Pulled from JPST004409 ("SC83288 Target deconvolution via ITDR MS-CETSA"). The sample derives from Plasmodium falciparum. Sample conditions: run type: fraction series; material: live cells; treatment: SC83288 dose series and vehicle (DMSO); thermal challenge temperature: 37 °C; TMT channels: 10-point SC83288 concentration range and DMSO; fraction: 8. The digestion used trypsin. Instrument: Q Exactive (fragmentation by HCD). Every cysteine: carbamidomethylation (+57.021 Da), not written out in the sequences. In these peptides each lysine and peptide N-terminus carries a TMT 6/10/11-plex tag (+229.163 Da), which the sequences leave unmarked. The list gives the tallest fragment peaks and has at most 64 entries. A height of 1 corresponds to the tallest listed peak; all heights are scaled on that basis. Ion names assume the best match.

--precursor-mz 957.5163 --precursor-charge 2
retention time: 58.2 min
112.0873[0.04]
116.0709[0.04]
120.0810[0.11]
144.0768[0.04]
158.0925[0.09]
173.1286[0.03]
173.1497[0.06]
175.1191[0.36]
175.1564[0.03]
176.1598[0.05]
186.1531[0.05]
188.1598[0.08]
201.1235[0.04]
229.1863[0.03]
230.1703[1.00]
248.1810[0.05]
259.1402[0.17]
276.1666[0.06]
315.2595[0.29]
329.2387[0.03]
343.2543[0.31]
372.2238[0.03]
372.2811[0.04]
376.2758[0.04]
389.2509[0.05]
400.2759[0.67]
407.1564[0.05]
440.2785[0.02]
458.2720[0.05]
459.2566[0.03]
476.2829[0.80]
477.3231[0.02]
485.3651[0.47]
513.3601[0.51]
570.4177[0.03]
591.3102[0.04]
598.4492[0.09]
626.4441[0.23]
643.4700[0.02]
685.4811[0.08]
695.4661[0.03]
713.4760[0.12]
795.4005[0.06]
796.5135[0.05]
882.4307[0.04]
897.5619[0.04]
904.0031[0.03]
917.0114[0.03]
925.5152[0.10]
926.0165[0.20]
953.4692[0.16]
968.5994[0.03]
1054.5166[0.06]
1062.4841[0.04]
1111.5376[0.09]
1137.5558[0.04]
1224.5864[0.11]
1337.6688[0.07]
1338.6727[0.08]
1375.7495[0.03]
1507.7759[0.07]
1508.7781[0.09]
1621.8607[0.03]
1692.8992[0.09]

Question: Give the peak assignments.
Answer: 175.1191 [y1]; 276.1666 [y2]; 389.2509 [y3]; 476.2829 [y4]; 591.3102 [y5]; 795.4005 [y7]; 882.4307 [y8]; 953.4692 [y9]; 1054.5166 [y10]; 343.2543 [b1]; 400.2759 [b2]; 513.3601 [b3]; 626.4441 [b4]; 713.4760 [b5]; 158.0925 [y1-NH3]; 259.1402 [y2-NH3]; 372.2238 [y3-NH3]; 458.2720 [y4-H2O]; 459.2566 [y4-NH3]; 1137.5558 [y11-CH4SO]; 1224.5864 [y12-CH4SO]; 1337.6688 [y13-CH4SO]; 695.4661 [b5-H2O]; 796.5135 [b6-CH4SO]; 897.5619 [b7-CH4SO]; 968.5994 [b8-CH4SO]; 1507.7759 [b13-H2O]; 315.2595 [a1]; 372.2811 [a2]; 485.3651 [a3]; 598.4492 [a4]; 685.4811 [a5]; 925.5152 [p-CH4SO++]; 173.1286 [int IS-CO]; 201.1235 [int IS]; 407.1564 [int SM(+15.99)TA]; 112.0873 [imm. R-NH3]; 120.0810 [imm. F]; 230.1703 [cleaved tag]; 926.0165 [p-CH4SO++ iso1]; 1338.6727 [y13-CH4SO iso1]; 1508.7781 [b13-H2O iso1]

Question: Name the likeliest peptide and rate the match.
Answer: LGIISM(+15.99)TASGFDSLTR
Estimated probability: 99%

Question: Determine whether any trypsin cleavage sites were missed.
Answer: No.

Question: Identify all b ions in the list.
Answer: b1, b2, b3, b4 and b5.

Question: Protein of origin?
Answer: Glideosome-associated connector (PF3D7_1361800, A0A5K1K8J3), residues 2355 to 2370.